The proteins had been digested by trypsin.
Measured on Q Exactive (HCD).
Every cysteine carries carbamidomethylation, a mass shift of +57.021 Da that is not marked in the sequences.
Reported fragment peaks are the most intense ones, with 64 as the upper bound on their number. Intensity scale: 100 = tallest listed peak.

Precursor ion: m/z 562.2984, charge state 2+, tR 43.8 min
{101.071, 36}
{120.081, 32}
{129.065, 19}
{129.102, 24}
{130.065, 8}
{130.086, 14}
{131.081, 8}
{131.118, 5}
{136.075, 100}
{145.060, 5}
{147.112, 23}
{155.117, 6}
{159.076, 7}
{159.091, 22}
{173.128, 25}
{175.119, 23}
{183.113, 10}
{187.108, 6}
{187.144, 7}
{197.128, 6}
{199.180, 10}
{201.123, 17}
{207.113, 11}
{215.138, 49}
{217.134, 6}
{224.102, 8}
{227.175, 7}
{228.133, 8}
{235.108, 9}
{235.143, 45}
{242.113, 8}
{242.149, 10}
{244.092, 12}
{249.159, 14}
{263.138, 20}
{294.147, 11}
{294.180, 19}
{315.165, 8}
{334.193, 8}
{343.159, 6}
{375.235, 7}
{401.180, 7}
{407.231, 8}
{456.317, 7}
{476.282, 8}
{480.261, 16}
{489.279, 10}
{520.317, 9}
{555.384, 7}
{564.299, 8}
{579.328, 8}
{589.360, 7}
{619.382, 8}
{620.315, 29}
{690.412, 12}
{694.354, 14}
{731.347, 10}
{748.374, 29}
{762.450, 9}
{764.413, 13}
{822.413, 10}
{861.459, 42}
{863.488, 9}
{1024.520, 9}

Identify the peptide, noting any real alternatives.
1) VYLQMNSLR [secure]

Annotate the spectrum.
imm. Q	101.071
imm. Y	136.075
y1+	175.119
a2+	235.143
b2+	263.138
internal-NSL	315.165
y3+	375.235
y4+	489.279
y5+	620.315
b6-H2O+	731.347
y6+	748.374
y7+	861.459
y8+	1024.520

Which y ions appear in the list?
y1, y3, y4, y5, y6, y7 and y8.